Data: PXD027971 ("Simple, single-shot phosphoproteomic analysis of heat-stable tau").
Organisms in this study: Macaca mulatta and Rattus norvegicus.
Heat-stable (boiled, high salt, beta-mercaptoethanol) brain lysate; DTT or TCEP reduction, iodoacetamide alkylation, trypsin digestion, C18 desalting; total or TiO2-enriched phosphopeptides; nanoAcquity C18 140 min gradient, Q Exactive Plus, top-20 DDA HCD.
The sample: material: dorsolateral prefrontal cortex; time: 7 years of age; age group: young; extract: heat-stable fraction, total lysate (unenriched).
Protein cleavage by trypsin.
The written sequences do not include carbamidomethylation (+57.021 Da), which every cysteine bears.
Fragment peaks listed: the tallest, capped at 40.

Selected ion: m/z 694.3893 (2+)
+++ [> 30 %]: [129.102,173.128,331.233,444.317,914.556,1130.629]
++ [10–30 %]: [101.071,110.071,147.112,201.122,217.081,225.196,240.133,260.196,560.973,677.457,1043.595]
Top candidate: GSISEDELIIAIK
Match probability: 0.99
Elemental formula: C61H106N14O22; Calculated mass: 1386.7606 Da; Matched intensity: 81%; Residues the ladder does not order: G1-I3, D6-I9
Labelled peaks: {"y1-H2O": 129.102, "y1": 147.112, "internal-SI-CO": 173.128, "internal-SI": 201.122, "internal-SE": 217.081, "b3-H2O": 240.133, "y2": 260.196, "y3": 331.233, "y4": 444.317, "y8": 914.556, "y9": 1043.595, "y10": 1130.629}